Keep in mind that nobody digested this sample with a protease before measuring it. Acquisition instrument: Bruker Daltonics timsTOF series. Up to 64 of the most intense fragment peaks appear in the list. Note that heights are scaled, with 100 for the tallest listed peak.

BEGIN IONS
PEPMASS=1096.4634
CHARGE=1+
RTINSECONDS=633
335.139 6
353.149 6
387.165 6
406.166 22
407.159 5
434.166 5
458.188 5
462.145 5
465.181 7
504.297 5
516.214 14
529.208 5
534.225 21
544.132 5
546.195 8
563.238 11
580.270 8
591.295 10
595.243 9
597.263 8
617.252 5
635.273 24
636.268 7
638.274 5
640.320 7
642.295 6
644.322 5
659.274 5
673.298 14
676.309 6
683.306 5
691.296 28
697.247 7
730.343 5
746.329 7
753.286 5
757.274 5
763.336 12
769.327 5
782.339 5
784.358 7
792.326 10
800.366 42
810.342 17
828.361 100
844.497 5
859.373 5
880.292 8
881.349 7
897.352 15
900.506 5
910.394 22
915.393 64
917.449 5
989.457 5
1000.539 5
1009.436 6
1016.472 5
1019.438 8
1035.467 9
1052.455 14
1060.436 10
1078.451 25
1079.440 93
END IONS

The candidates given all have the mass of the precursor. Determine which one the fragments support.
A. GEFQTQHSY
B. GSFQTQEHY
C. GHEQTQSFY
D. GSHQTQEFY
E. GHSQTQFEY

GEFQTQHSY, option A. The counts of b and y ions that match are 9 for A, 1 for B, 1 for C, 2 for D and 2 for E.

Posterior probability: 99%
Explained peaks:
int QHS-H2O: 335.139
int QHS: 353.149
y3: 406.166
y4-H2O: 516.214
y4: 534.225
b5: 563.238
y5-H2O: 617.252
y5: 635.273
y5 isotope: 636.268
b6-H2O: 673.298
b6: 691.296
y6: 763.336
a7: 800.366
b7-H2O: 810.342
b7: 828.361
y7: 910.394
b8: 915.393
prec-H2O: 1078.451
prec-NH3: 1079.440